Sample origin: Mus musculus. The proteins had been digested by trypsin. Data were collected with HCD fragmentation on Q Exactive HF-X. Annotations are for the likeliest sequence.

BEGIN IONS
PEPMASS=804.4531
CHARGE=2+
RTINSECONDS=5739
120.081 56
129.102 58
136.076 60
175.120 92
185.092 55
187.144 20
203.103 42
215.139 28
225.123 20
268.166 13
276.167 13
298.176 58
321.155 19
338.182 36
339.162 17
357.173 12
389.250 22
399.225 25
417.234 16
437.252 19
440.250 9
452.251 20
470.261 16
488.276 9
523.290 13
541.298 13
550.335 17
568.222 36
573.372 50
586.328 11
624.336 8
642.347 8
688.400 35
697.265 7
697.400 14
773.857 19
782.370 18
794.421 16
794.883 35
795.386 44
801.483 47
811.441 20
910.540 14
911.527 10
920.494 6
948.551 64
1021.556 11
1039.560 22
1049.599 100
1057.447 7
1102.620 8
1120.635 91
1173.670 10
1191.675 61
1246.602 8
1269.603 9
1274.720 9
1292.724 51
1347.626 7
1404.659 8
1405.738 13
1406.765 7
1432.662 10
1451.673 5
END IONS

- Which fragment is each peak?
  y1: 175.12
y2: 276.17
y3: 389.25
y5: 573.37
y6: 688.40
y7: 801.48
y8: 948.55
y9: 1049.60
y10: 1120.64
y11: 1191.68
y12: 1292.72
b2: 203.10
b4: 417.23
b5: 488.28
y10-H2O: 1102.62
y11-H2O: 1173.67
y12-H2O: 1274.72
b2-H2O: 185.09
b3-H2O: 298.18
b4-H2O: 399.23
b5-H2O: 470.26
b6-H2O: 541.30
b7-H2O: 642.35
int. TL-CO: 187.14
int. TL: 215.14
imm F: 120.08

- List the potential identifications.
  TTLTAATFIDAIITR
Probability correct: 99%

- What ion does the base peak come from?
  What appears at m/z 1049.599 is y9, namely the last 9 residues (TFIDAIITR), charge 1+.

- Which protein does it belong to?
  Nuclear receptor co-repressor 2 (Ncor2, F6SK53), residues 44 to 58.

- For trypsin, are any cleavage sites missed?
  Zero missed sites.